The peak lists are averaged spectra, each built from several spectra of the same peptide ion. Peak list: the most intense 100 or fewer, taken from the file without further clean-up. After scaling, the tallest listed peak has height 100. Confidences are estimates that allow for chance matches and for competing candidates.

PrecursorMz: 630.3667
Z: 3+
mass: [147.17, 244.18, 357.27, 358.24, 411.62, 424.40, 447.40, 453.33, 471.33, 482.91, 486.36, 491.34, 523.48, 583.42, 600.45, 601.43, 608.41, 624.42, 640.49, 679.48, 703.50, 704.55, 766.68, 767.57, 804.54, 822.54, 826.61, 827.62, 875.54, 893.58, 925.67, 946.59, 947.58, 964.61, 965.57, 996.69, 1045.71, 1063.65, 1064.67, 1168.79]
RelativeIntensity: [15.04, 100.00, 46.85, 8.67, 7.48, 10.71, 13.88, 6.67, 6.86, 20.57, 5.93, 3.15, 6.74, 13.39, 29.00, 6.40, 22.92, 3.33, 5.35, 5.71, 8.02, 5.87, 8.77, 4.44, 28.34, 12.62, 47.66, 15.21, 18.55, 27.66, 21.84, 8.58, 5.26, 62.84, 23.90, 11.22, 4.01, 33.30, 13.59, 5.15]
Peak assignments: 147.17 y1 +K; 244.18 y2 +P; 357.27 y3 +I; 486.36 y4 +E; 600.45 y5 +N; 826.61 y7 +IL; 925.67 y8 +V; 996.69 y9 +A; 1168.79 y11 +TA; 608.41 b6; 822.54 b8 +LT; 893.58 b9 +A; 447.40 b9++; 964.61 b10 +A; 482.91 b10++; 1063.65 b11 +V; 583.42 y5-NH3; 703.50 b7-H2O; 804.54 b8-H2O; 875.54 b9-H2O; 946.59 b10-H2O; 1045.71 b11-H2O; 523.48 b11-H2O++; 624.42 prec-H2O+++; 358.24 y3 13C; 601.43 y5 13C; 827.62 y7 13C; 965.57 b10 13C; 1064.67 b11 13C
Candidates, best first:
1. VVHGNTLTAAVILNEIPK, 0.99
Molecular formula: C85H145N23O25 | Calculated monoisotopic mass: 1888.0782 Da | Matched intensity: 90% | Backbone bonds with an ion: 11 of 17

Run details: The analysed material came from Zea mays. Which fragmentation method? HCD. Fragment masses are of low resolution, good to about 0.5 m/z.